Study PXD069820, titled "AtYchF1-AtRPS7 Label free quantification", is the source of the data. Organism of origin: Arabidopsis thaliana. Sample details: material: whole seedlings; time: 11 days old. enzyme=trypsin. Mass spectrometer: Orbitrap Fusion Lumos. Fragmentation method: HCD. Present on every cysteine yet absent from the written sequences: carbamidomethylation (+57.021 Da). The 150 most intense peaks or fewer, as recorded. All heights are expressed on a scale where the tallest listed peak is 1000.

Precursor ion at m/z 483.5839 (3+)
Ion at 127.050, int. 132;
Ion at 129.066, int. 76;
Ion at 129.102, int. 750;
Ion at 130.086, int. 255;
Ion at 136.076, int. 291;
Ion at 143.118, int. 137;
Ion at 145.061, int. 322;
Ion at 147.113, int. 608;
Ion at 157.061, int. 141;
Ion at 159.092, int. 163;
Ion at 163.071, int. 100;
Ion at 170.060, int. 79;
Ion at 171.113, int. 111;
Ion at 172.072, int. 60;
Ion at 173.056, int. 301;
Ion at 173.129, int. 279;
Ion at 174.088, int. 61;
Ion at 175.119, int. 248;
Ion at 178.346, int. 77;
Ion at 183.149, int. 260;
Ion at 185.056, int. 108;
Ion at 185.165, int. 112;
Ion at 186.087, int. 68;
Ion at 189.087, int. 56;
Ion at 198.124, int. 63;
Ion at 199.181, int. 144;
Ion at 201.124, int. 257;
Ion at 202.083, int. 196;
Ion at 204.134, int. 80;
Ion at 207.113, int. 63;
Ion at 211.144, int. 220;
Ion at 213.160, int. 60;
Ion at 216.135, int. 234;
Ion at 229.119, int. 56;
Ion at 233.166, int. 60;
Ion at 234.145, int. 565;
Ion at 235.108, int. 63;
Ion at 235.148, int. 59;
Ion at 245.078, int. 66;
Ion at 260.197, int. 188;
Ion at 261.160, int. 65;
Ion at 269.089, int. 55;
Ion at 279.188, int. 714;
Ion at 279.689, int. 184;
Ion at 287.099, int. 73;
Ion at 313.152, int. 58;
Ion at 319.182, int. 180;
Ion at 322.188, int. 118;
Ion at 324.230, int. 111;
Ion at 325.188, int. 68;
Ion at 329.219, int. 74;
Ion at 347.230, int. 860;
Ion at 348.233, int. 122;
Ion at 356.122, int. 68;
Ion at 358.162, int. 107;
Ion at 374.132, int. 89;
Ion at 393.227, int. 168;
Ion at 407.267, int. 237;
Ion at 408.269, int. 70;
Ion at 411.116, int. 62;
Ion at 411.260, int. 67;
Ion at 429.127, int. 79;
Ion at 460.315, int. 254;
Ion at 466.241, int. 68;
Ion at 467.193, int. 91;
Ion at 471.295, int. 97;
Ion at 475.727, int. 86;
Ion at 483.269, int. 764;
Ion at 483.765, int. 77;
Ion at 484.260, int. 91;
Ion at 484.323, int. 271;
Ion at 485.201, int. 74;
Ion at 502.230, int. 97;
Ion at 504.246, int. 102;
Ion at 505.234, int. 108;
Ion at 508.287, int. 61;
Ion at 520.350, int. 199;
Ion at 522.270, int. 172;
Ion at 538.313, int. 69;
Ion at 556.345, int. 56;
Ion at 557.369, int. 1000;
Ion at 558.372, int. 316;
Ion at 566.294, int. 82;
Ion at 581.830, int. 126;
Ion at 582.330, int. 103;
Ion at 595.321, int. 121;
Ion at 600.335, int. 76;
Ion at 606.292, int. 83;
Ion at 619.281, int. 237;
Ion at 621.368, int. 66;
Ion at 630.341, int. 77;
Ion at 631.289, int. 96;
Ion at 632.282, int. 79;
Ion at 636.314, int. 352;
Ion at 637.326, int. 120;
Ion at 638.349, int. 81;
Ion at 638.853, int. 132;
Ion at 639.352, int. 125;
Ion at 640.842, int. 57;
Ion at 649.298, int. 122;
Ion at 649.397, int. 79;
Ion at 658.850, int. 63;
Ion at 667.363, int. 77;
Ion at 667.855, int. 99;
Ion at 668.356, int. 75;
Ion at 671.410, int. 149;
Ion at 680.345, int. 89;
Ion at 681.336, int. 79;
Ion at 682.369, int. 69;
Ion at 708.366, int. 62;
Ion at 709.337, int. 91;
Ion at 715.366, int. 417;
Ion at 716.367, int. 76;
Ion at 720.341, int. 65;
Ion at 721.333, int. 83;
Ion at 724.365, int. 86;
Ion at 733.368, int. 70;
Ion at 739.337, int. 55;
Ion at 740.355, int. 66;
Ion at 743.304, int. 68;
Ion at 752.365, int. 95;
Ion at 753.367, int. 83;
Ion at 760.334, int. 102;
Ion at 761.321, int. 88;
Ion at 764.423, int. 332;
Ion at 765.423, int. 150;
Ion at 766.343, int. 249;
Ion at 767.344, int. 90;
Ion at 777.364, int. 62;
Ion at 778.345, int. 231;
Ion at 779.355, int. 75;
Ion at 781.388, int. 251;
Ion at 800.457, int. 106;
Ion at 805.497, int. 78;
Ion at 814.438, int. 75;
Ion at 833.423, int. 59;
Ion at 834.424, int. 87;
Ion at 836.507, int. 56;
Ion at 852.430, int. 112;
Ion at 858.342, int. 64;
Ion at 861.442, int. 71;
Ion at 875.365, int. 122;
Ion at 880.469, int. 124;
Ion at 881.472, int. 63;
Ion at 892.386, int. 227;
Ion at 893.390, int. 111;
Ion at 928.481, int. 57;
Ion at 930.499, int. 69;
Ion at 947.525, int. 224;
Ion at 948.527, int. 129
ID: DGNSKFENPILSK
P(correct): 0.99
Also possible: none found
PTMs: none; Monoisotopic mass: 1447.7307 Da; Error: -0.6 ppm; Intensity explained: 50%; Bond coverage: 12 of 12; Order taken from the database: none
Fragment annotation:
557.369,y5
347.230,y3
129.102,y1-H2O
279.188,y5^2+
147.113,y1
234.145,y2
145.061,a2
558.372,y5 13C
173.056,b2
173.129,LS-CO internal
183.149,PI-CO internal
201.124,LS internal
130.086,y1-NH3
460.315,y4
216.135,y2-H2O
778.345,b7
892.386,b8
947.525,y8
211.144,PI internal
202.083,NS internal
279.689,y5^2+ 13C
671.410,y6
638.853,y11^2+
948.527,y8 13C
581.830,y10^2+
639.352,y11^2+ 13C
348.233,y3 13C
649.298,b6
875.365,b8-NH3
324.230,PIL internal
893.390,b8 13C
800.457,y7
582.330,y10^2+ 13C
760.334,b7-H2O
502.230,b5
631.289,b6-H2O
374.132,b4
761.321,b7-NH3
630.341,y11-NH3^2+
667.363,y12^2+
779.355,b7 13C
485.201,b5-NH3
329.219,y3-H2O
287.099,b3
538.313,y9^2+
930.499,y8-NH3
356.122,b4-H2O
325.188,NPI internal
411.260,PILS internal
658.850,y12-NH3^2+
174.088,NS-CO internal
172.072,GN internal
235.148,y2 13C
269.089,b3-H2O
Likely co-fragmented peptide: KGLTAEDVNEAFR (3+, m/z 483.92): y1 175.119, y2 322.188, y3 393.227, b5 471.295, y4 522.270, b6 600.335, y5 636.314, b7 715.366, b8 814.438, b9 928.481